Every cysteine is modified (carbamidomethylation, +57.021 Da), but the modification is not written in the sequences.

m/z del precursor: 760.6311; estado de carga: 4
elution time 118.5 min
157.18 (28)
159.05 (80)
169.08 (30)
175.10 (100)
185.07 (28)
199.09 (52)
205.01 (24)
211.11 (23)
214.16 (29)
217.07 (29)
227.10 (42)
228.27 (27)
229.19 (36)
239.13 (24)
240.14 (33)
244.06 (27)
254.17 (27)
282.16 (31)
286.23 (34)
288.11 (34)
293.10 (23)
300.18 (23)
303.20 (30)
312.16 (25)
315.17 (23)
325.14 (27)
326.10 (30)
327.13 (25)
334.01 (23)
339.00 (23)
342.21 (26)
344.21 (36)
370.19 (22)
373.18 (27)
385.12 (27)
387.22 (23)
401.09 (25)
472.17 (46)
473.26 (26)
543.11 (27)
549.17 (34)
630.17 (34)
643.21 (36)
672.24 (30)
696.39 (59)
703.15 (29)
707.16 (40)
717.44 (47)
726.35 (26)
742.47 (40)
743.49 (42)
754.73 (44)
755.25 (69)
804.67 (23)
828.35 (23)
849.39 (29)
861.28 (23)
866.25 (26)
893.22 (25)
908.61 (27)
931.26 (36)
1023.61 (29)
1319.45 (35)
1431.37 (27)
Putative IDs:
  AKTVYSTENPDLLVLEFRNDTSAGDGAR	0.90
Modifications: none
Formula: C130H207N37O47
Mass error: +0.3 ppm
Share of listed intensity explained: 23%
Organism: Escherichia coli
Neutral mass: 3038.495 Da
Residues the ladder does not order: A1-Y5, T7-N9, P10-L12, L15-N19, D20-D25, G26-A27
Peak identities:
157.18 (28) (y1-H2O+)
159.05 (80) (n/a)
169.08 (30) (n/a)
175.10 (100) (y1+)
185.07 (28) (n/a)
199.09 (52) (n/a)
205.01 (24) (n/a)
211.11 (23) (n/a)
214.16 (29) (n/a)
217.07 (29) (n/a)
227.10 (42) (n/a)
228.27 (27) (n/a)
229.19 (36) (n/a)
239.13 (24) (n/a)
240.14 (33) (n/a)
244.06 (27) (n/a)
254.17 (27) (n/a)
282.16 (31) (b5++)
286.23 (34) (n/a)
288.11 (34) (n/a)
293.10 (23) (n/a)
300.18 (23) (n/a)
303.20 (30) (y3+)
312.16 (25) (n/a)
315.17 (23) (n/a)
325.14 (27) (n/a)
326.10 (30) (b6++)
327.13 (25) (n/a)
334.01 (23) (n/a)
339.00 (23) (n/a)
342.21 (26) (n/a)
344.21 (36) (n/a)
370.19 (22) (n/a)
373.18 (27) (n/a)
385.12 (27) (n/a)
387.22 (23) (n/a)
401.09 (25) (y4-NH3+)
472.17 (46) (n/a)
473.26 (26) (n/a)
543.11 (27) (n/a)
549.17 (34) (n/a)
630.17 (34) (n/a)
643.21 (36) (n/a)
672.24 (30) (n/a)
696.39 (59) (n/a)
703.15 (29) (n/a)
707.16 (40) (n/a)
717.44 (47) (n/a)
726.35 (26) (n/a)
742.47 (40) (n/a)
743.49 (42) (n/a)
754.73 (44) (n/a)
755.25 (69) (y14++)
804.67 (23) (y15++)
828.35 (23) (n/a)
849.39 (29) (y9+)
861.28 (23) (y16++)
866.25 (26) (n/a)
893.22 (25) (n/a)
908.61 (27) (y17-H2O++)
931.26 (36) (n/a)
1023.61 (29) (y19++)
1319.45 (35) (b12+)
1431.37 (27) (n/a)

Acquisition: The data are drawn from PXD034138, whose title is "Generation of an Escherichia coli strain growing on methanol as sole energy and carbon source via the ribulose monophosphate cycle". The specimen is from Escherichia coli. Digestion of the proteins employed trypsin. Spectrometer: Orbitrap Fusion Lumos. Fragment tolerance: 0.5 m/z.